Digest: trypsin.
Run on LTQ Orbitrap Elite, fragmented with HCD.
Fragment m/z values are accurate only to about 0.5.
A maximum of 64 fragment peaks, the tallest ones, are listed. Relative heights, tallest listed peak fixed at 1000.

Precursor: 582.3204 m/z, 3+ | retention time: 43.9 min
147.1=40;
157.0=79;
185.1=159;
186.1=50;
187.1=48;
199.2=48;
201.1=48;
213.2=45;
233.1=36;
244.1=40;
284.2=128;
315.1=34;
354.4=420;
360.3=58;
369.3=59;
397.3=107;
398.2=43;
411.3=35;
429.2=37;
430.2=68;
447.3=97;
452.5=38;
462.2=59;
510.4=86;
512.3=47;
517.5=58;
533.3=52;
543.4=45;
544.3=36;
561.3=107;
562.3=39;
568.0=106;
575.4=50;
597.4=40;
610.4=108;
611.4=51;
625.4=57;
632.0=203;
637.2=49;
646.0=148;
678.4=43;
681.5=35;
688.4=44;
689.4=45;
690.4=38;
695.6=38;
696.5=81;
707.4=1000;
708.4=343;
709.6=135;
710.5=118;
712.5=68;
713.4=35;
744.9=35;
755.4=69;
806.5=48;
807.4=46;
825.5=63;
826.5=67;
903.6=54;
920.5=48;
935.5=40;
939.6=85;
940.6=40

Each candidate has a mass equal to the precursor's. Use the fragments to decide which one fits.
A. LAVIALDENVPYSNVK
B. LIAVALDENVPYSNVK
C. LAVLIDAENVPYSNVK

C, namely LAVLIDAENVPYSNVK.

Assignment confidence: firm
Annotation: y1 = 147.1, b2 = 185.1, b3 = 284.2, y6^2+ = 354.4, y3 = 360.3, b4 = 397.3, y4-H2O = 429.2, y4-NH3 = 430.2, y4 = 447.3, b5 = 510.4, y5 = 610.4, y5 M+1 = 611.4, b6 = 625.4, b7-H2O = 678.4, y6-H2O = 689.4, b7 = 696.5, y6 = 707.4, y6 M+1 = 708.4, y7 = 806.5, b8 = 825.5, y8 = 920.5, b9 = 939.6, b9 M+1 = 940.6